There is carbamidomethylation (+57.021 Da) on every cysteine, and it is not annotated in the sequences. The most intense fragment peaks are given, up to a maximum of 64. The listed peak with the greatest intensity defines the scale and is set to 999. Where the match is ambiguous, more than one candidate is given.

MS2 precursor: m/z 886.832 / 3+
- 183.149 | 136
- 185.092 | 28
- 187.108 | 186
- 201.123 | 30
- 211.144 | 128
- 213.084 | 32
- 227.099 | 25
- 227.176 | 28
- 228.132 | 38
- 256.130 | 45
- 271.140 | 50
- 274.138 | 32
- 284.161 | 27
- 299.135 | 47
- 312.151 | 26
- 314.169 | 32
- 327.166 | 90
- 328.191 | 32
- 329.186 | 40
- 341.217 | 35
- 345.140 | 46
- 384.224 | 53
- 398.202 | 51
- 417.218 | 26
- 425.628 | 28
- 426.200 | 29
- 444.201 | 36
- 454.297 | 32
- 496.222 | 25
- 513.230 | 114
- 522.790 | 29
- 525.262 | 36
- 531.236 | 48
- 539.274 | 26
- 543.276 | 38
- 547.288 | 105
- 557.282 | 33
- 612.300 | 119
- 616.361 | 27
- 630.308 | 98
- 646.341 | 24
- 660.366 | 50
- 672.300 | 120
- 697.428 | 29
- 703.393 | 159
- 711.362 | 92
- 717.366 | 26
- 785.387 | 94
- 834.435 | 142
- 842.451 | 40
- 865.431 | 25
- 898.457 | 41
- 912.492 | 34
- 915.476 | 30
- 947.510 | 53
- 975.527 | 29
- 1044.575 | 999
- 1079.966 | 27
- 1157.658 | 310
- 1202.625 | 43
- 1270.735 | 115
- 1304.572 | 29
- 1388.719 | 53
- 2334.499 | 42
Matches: {"SVSAADVVLYGVNLILPLMSQDLLK": 0.99}
Modifications: none
Monoisotopic mass: 2657.4714 Da
Bond coverage: 12 of 24
Measured neutral mass: 2657.474 Da
Order not shown by the fragments: S1-V2, A4-D6, V8-L9, Y10-L14, Q21-K25
Fragment ions:
183.149,internal LP-CO
187.108,b2
211.144,internal LP
227.176,internal LI
228.132,internal NL
256.130,b3-H2O
271.140,internal GVN
274.138,b3
314.169,internal DVV
327.166,b4-H2O
341.217,internal NLI
345.140,internal SAAD
384.224,internal GVNL
398.202,b5-H2O
454.297,internal NLIL
513.230,b6-H2O
522.790,y9++
531.236,b6
612.300,b7-H2O
616.361,y5
630.308,b7
672.300,internal PLMSQD
703.393,y6
711.362,b8-H2O
834.435,y7
842.451,b9
947.510,y8
1044.575,y9
1157.658,y10
1270.735,y11
1388.719,b14

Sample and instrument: The analysed material came from Homo sapiens. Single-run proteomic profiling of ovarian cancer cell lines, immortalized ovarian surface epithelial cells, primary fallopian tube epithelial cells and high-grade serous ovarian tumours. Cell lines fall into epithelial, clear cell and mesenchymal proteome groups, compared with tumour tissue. Sample details: material: cell line; strain: COV318. Digestion of the proteins employed trypsin. The fragmentation method was HCD.